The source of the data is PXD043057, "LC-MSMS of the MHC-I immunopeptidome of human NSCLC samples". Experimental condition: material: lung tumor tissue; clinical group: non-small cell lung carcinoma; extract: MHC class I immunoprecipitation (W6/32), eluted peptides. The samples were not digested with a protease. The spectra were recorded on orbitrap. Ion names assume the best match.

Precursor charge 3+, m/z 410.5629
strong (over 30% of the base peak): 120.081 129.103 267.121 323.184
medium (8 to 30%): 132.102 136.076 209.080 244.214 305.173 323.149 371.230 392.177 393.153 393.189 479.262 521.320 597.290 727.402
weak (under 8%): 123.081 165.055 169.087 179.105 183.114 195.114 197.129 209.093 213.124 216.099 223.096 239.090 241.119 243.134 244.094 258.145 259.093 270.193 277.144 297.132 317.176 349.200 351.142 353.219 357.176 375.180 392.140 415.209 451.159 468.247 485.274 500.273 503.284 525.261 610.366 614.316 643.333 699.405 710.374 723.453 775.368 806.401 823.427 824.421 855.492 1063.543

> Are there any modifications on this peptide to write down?
No modification to report.

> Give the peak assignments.
132.10 → y_1
371.23 → b_3
597.29 → b_5-NH3
727.40 → b_6
503.28 → y_4
500.27 → b_4
243.13 → y_2-H2O
357.18 → y_3-H2O
699.41 → a_6
258.15 → b_2
710.37 → b_6-NH3
485.27 → b_8²⁺
855.49 → b_7
353.22 → b_3-H2O
614.32 → b_5
241.12 → b_2-NH3

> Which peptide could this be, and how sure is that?
KEIENLKNEL
Assignment confidence: 0.98

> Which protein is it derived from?
GRIP and coiled-coil domain-containing protein 2 (GCC2, Q8IWJ2), residues 129 to 138.

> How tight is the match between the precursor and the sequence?
Referenced to the computed m/z of 410.5627, the error is +0.4 ppm.